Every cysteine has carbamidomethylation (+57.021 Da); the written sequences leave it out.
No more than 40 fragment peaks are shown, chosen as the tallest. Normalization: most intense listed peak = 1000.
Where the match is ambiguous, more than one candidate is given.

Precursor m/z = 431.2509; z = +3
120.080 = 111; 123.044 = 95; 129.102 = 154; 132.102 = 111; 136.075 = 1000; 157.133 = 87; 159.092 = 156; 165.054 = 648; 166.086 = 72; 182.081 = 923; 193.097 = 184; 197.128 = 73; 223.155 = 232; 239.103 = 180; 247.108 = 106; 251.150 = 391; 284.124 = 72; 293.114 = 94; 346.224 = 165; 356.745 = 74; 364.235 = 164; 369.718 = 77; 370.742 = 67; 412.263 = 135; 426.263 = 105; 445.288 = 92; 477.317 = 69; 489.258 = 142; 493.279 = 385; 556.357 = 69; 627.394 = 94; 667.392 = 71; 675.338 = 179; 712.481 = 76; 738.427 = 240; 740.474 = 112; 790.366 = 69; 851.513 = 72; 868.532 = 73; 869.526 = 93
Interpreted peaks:
y1 182.081
b5 556.357
b6 627.394
b7 740.474
b7²⁺ 370.742
b8 868.532
y2-H2O 293.114
b8-NH3 851.513
b8-NH3²⁺ 426.263
a7 712.481
Imm-Y 136.075
First choice: TGRIKAIQLEY
Match confidence: near certain
Alternatives: n/a
Modified residues: none; Molecular formula: C58H98N16O17; Precursor mass error: +1.0 ppm; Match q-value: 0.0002; Protein: 26S proteasome non-ATPase regulatory subunit 3 (PSMD3, O43242); Species: Homo sapiens; Precursor neutral mass: 1290.731 Da

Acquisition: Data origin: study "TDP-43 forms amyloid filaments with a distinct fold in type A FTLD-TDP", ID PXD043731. Sample species: Homo sapiens. Protease for the digest: chymotrypsin. The peptide ions were fragmented by HCD; the mass spectrometer was Orbitrap Eclipse.